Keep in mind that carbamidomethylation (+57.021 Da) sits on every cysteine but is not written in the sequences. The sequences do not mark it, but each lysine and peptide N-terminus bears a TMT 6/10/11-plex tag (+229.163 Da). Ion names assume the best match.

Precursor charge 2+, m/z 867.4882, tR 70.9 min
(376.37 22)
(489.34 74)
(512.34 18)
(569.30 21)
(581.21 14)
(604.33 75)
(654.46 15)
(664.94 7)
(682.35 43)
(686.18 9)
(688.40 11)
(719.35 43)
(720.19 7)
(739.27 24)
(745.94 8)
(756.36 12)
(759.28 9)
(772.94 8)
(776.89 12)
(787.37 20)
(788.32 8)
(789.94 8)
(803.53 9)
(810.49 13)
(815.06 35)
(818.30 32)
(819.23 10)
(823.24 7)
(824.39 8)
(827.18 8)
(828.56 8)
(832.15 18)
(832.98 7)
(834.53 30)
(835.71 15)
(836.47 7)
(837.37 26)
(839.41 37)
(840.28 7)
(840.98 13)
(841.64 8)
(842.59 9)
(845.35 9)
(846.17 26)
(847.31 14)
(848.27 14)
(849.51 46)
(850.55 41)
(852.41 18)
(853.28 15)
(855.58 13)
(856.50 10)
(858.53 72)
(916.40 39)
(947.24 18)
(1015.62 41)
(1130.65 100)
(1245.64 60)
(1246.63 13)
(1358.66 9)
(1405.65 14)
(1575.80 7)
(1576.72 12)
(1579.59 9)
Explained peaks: 376.37 = y1 | 489.34 = y2 | 604.33 = y3 | 719.35 = y4 | 818.30 = y5 | 947.24 = y6 | 1405.65 = y11 | 688.40 = b5 | 787.37 = b6 | 916.40 = b7 | 1015.62 = b8 | 1130.65 = b9 | 1245.64 = b10 | 1358.66 = b11 | 858.53 = precursor-H2O^2 | 720.19 = y4+i | 788.32 = b6+i | 819.23 = y5+i | 1246.63 = b10+i
Match: VSGSQVEVN[+0.9840]DIK
Confidence: confident
Also possible: -
PTMs: deamidation on N9
Chemical formula: C69[13C]8H130N16[15N]2O26
Calculated mass: 1732.9613 Da
Error: +0.3 ppm
Share of listed intensity explained: 49%
Bond coverage: 8 of 11
Observed mass: 1732.962 Da
Residues whose order the peaks leave open: S2-Q5

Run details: organism=Mus musculus. The enzyme used for digestion was trypsin. Ions fragmented via CID. Fragment tolerance: 0.5 m/z.